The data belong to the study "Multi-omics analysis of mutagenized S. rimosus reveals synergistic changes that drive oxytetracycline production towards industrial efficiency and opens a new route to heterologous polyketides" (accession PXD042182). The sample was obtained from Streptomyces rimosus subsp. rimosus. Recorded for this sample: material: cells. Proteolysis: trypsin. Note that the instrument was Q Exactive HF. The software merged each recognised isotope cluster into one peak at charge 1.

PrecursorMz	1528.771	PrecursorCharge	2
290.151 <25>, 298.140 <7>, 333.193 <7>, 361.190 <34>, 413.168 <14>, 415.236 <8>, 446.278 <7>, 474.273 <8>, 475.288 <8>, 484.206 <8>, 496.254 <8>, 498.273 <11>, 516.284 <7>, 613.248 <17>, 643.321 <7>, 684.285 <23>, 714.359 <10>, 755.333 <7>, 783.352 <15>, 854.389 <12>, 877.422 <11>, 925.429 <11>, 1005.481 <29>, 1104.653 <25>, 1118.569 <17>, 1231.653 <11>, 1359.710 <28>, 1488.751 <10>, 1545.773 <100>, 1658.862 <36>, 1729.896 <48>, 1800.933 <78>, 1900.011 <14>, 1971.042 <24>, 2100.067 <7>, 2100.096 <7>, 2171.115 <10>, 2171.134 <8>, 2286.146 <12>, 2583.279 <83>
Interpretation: AAFALPAEDAEAVAAIGEGALLGAYAFSAYR (confidence 99%)
Modified residues: none; Intensity explained: 83%; Bonds covered: 21 of 30; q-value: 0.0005; Taxon: Streptomyces rimosus; Measured neutral mass: 3055.527 Da; Order not fixed by the main ion series: A1-F3, P6-E8, G19-A20, G23-A24, S28-R31
Peak assignments: {"496.254": "y4", "643.321": "y5", "714.359": "y6", "877.422": "y7", "1005.481": "y9", "1118.569": "y10", "1231.653": "y11", "1359.710": "y13", "1488.751": "y14", "1545.773": "y15", "1658.862": "y16", "1729.896": "y17", "1800.933": "y18", "1900.011": "y19", "1971.042": "y20", "2100.067": "y21", "2171.115": "y22", "2286.146": "y23", "2583.279": "y26", "290.151": "b3", "361.190": "b4", "474.273": "b5", "333.193": "a4", "446.278": "a5", "298.140": "internal PAE", "413.168": "internal PAED", "484.206": "internal PAEDA", "613.248": "internal PAEDAE"}